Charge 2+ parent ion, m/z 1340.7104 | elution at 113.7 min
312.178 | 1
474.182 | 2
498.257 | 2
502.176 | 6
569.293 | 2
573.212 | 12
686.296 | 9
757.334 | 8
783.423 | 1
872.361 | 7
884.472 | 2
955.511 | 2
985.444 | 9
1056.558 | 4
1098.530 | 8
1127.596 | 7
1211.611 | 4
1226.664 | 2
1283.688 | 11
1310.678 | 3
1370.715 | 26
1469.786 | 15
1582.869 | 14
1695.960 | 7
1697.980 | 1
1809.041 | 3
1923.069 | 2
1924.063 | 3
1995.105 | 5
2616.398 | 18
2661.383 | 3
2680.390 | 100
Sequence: (-17.03)-QM(+15.99)GWALADLLLVSGVATATTLAWHR - very likely
Mods: cyclisation to pyroglutamate on the N-terminus and oxidation on M2; Chemical formula: C122H190N32O34S; Calculated mass: 2679.3843 Da; Explained intensity: 92%; Bonds covered: 19 of 24; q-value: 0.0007; Observed mass: 2679.406 Da
Peak identities:
y2: 312.178
a4: 474.182
y3: 498.257
b4: 502.176
y4: 569.293
b5: 573.212
b6: 686.296
b7: 757.334
y6: 783.423
b8: 872.361
y7: 884.472
y8: 955.511
b9: 985.444
y9: 1056.558
b10: 1098.530
y10: 1127.596
b11: 1211.611
y11: 1226.664
y12: 1283.688
b12: 1310.678
y13: 1370.715
y14: 1469.786
y15: 1582.869
y16: 1695.960
y17: 1809.041
y18: 1924.063
y19: 1995.105
prec: 2680.390

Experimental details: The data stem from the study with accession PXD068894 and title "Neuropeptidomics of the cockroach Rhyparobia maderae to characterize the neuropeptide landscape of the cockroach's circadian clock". Pooled tissues extracted in 50% methanol/1% formic acid, sonicated, centrifuged, methanol removed, desalted on C18 StageTips; EASY nanoLC 1000 coupled to Q Exactive Plus, data-dependent MS/MS, PEAKS identification. Sample details: organism: Rhyparobia maderae; material: brain and retrocerebral complex; health: healthy adult male; extract: 50% methanol, 1% formic acid. enzyme=trypsin. Data were collected on Q Exactive Plus.